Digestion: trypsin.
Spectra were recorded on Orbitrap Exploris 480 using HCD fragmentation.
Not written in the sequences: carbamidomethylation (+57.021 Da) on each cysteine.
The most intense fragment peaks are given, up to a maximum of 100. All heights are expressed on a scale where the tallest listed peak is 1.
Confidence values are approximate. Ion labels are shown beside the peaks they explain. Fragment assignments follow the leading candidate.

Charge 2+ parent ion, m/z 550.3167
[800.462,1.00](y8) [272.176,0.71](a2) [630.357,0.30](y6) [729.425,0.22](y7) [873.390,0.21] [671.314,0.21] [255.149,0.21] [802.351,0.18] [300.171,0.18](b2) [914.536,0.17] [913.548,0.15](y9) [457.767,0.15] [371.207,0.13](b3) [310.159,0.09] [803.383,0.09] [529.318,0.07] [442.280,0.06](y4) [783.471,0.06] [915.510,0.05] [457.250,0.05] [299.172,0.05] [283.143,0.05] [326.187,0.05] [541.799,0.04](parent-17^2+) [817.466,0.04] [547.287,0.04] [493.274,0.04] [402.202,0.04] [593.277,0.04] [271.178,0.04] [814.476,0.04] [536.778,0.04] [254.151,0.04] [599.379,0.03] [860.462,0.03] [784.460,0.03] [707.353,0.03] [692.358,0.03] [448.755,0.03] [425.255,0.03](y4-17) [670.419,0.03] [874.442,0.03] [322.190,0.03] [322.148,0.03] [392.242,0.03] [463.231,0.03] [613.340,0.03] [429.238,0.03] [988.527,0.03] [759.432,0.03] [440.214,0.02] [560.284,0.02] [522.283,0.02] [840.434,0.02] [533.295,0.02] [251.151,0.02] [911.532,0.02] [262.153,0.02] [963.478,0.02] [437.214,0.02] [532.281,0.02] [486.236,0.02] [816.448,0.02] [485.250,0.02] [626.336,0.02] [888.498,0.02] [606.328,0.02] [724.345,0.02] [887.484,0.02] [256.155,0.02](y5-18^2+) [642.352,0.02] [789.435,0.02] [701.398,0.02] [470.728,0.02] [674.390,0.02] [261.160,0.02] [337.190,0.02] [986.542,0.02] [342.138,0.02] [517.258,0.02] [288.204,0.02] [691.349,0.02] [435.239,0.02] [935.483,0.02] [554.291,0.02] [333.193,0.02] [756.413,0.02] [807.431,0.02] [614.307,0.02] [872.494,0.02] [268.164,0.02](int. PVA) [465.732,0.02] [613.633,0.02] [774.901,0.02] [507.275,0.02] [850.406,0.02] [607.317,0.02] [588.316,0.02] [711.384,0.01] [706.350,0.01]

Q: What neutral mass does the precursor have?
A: In daltons, 1098.619, from (m/z − 1.00728) × 2.

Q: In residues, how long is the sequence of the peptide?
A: Length: 10 residues.

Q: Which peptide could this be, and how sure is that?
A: WIAVTSPVAR (0.99)

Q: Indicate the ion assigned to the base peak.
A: The ion y8 gives the peak at m/z 800.462; it corresponds to the last 8 residues (AVTSPVAR), charge 1+.

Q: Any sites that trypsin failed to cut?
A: The peptide contains none.

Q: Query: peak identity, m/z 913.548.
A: Peak at m/z 913.548, assigned y9: the last 9 residues (IAVTSPVAR), charge 1+.